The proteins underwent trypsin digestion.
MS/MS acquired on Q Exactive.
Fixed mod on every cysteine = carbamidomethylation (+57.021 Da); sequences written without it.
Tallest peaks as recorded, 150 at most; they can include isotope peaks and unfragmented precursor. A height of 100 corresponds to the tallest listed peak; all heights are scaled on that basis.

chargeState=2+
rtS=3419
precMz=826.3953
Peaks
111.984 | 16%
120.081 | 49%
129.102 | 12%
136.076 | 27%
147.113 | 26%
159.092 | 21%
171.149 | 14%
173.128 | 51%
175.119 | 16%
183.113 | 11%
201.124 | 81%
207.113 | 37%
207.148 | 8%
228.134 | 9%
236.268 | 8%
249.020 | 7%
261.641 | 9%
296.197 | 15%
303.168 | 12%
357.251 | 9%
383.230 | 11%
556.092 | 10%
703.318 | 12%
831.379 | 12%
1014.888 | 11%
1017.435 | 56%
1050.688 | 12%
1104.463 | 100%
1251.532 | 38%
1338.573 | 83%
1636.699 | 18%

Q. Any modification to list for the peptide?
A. Negative.

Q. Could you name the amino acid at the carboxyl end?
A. Arginine, R.

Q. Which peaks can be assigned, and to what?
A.
- 175.119: y1 +R
- 703.318: y5
- 831.379: y6 +Q
- 1017.435: y8 +GE
- 1104.463: y9 +S
- 1251.532: y10 +F
- 1338.573: y11 +S
- 201.124: b2 +IS
- 183.113: b2-18
- 296.197: b3-18
- 383.230: b4-18
- 173.128: a2
- 120.081: imm F
- 136.076: imm Y

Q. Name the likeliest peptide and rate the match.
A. {"ISISFSGEQSYFMR": "confident"}

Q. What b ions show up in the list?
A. b2.

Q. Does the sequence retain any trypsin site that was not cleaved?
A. The peptide contains none.

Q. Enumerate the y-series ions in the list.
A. y1, y5, y6, y8, y9, y10 and y11.

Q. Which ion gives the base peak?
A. That's y9 at m/z 1104.463, in other words the last 9 residues (SGEQSYFMR), charge 1+.